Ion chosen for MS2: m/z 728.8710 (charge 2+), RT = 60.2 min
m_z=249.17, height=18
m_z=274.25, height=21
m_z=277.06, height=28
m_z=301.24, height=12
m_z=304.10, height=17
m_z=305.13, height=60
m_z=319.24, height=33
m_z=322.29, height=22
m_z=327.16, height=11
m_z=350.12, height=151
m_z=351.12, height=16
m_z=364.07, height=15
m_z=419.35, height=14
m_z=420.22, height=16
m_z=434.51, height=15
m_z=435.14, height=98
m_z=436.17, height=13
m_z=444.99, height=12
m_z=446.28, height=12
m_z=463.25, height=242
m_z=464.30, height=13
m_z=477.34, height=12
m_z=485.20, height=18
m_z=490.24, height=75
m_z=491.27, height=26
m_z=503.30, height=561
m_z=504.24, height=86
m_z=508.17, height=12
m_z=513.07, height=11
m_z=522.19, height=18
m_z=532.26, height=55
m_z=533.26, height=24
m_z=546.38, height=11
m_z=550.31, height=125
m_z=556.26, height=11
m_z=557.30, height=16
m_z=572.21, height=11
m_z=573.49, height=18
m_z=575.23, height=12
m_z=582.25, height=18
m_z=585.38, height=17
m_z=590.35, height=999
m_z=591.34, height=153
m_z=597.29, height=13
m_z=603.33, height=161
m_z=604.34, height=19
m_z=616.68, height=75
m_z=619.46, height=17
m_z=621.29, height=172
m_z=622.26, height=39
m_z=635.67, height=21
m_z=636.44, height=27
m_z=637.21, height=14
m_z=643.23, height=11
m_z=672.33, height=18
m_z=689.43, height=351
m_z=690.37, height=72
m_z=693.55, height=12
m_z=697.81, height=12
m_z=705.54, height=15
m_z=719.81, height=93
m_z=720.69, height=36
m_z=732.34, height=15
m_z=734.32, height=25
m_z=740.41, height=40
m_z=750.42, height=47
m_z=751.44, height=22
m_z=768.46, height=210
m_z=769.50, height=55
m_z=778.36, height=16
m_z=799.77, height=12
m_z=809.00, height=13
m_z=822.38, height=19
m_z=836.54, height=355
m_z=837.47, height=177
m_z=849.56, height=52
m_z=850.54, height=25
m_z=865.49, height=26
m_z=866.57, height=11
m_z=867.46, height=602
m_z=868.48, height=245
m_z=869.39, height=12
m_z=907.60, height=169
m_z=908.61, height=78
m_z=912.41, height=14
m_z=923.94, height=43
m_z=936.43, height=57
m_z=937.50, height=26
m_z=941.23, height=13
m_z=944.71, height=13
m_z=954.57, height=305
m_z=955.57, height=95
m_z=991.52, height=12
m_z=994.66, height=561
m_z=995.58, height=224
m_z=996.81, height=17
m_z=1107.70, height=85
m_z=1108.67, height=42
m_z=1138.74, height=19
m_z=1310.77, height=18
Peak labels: {"y3": 319.24, "a3": 322.29, "b3": 350.12, "b3+i": 351.12, "a4": 435.14, "b4": 463.25, "b4+i": 464.30, "y5": 503.30, "y5+i": 504.24, "b5-18": 532.26, "b5": 550.31, "y6": 590.35, "y6+i": 591.34, "b6-18": 603.33, "b6": 621.29, "b6+i": 622.26, "y7": 689.43, "y7+i": 690.37, "p-18(2+)": 719.81, "a7": 740.41, "b7-18": 750.42, "b7": 768.46, "b7+i": 769.50, "y8": 836.54, "y8+i": 837.47, "b8-18": 849.56, "b8": 867.46, "b8+i": 868.48, "y9": 907.60, "y9+i": 908.61, "b9-18": 936.43, "b9": 954.57, "b9+i": 955.57, "y10": 994.66, "y10+i": 995.58, "y11": 1107.70, "y11+i": 1108.67}
Matches: {"N(+0.98)AYISAFVSPSTAK": "very high"}
PTMs: deamidation on N1
Molecular formula: C66H101N15O22
Calculated mass: 1455.7246 Da
Precursor mass error: +2.0 ppm
Explained intensity: 85%
Neutral mass: 1455.727 Da
Residues whose order the peaks leave open: N1-Y3, P10-S11, T12-K14

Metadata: The sample was prepared from Cutibacterium granulosum DSM 20700. Digest: trypsin. Spectra were acquired by CID fragmentation; the instrument was Orbitrap Fusion Lumos. Fragment m/z values are accurate only to about 0.5.